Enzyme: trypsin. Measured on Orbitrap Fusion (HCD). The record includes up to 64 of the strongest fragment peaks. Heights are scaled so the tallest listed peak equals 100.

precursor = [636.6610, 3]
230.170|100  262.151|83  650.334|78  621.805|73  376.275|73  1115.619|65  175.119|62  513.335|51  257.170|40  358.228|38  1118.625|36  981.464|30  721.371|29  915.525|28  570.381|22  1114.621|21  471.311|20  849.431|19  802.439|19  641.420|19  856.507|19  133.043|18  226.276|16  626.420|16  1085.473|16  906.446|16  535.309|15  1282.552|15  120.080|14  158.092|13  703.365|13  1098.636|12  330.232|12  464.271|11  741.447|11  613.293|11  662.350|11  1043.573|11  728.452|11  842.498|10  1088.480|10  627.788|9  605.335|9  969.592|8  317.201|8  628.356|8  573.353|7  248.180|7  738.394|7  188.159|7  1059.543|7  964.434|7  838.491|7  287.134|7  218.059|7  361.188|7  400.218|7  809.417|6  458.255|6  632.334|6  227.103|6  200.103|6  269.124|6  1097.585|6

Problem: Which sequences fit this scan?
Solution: (+229.16)-SFADAQGC(+57.02)TDLHK(+229.16) [0.99]

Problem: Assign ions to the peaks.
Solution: 120.080 is imm. F, 133.043 is imm. C(cam), 230.170 is tag ion, 257.170 is y_2++, 317.201 is b_1, 376.275 is y_1, 464.271 is b_2, 513.335 is y_2, 535.309 is b_3, 626.420 is y_3, 650.334 is b_4, 703.365 is b_5-H2O, 721.371 is b_5, 741.447 is y_4, 842.498 is y_5, 849.431 is b_6, 906.446 is b_7, 1059.543 is y_7, 1282.552 is b_10

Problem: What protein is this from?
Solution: Kelch-like protein 5 (KLHL5, Q96PQ7), residues 327 to 339.